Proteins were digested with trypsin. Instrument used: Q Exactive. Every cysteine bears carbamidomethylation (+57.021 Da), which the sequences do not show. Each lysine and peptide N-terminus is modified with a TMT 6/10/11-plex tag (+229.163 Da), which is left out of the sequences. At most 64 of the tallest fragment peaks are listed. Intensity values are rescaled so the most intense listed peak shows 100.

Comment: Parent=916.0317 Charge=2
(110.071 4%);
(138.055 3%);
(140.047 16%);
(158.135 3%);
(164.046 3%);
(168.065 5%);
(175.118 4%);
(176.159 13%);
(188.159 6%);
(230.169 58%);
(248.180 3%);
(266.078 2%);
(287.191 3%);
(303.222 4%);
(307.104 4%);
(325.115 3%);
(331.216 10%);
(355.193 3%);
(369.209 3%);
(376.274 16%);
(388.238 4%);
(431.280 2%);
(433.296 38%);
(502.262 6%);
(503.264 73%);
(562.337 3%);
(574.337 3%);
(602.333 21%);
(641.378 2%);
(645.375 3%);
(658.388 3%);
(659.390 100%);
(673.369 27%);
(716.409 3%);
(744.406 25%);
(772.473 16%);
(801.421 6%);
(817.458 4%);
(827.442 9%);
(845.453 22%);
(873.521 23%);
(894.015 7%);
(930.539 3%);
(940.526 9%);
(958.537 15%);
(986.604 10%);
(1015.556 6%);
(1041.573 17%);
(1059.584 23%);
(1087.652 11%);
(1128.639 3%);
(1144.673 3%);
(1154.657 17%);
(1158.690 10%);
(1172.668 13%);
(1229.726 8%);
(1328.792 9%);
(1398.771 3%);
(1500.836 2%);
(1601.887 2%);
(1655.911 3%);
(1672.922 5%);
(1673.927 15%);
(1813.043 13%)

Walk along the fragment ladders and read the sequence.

Charge 2+ and m/z 916.0317 put the neutral mass of the precursor at 1830.049 Da.

y ladder from the C-terminus, baseline water + proton = 19.018:
y1 376.274: +357.256 = K(+229.16)
y2 433.296: +57.022 = G
y3 562.337: +129.041 = E
y4 659.390: +97.053 = P
y5 772.473: +113.083 = L/I
y6 873.521: +101.048 = T
y7 986.604: +113.083 = L/I
y8 1087.652: +101.048 = T
y9 1158.690: +71.038 = A
y10 1229.726: +71.036 = A
y11 1328.792: +99.066 = V
y13 1500.836: +172.044 = a gap, perhaps D + G
Last y ion to MH+: 330.22 = T with the terminal +229.16

b series, reading in from the N-terminus, initial value a proton (1.007):
b1 331.216: +330.209 = T with the terminal +229.16
b2 388.238: +57.022 = G
b3 503.264: +115.026 = D
b4 602.333: +99.069 = V
b5 673.369: +71.036 = A
b6 744.406: +71.037 = A
b7 845.453: +101.047 = T
b8 958.537: +113.084 = L/I
b9 1059.584: +101.047 = T
b10 1172.668: +113.084 = L/I
b12 1398.771: +226.103 = a gap, perhaps E + P
The last b ion falls 414.27 short of MH+ minus water, which corresponds to a gap, perhaps G + K(+229.16)

The peptide matched here is TGDVAATITLPEGK; its mass is calculated as 1830.050 Da. Caveat: nothing in these steps tells L from I.

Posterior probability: 99%
Fragment matches: intact tag = 230.169, a1 = 303.222, b1 = 331.216, y1 = 376.274, b2 = 388.238, y2 = 433.296, b3 = 503.264, y3 = 562.337, a4 = 574.337, b4 = 602.333, y4-H2O = 641.378, a5 = 645.375, y4 = 659.390, b5 = 673.369, a6 = 716.409, b6 = 744.406, y5 = 772.473, a7 = 817.458, b7-H2O = 827.442, b7 = 845.453, y6 = 873.521, a8 = 930.539, b8-H2O = 940.526, b8 = 958.537, y7 = 986.604, b9-H2O = 1041.573, b9 = 1059.584, y8 = 1087.652, a10 = 1144.673, b10-H2O = 1154.657, y9 = 1158.690, b10 = 1172.668, y10 = 1229.726, y11 = 1328.792, b12 = 1398.771, y13 = 1500.836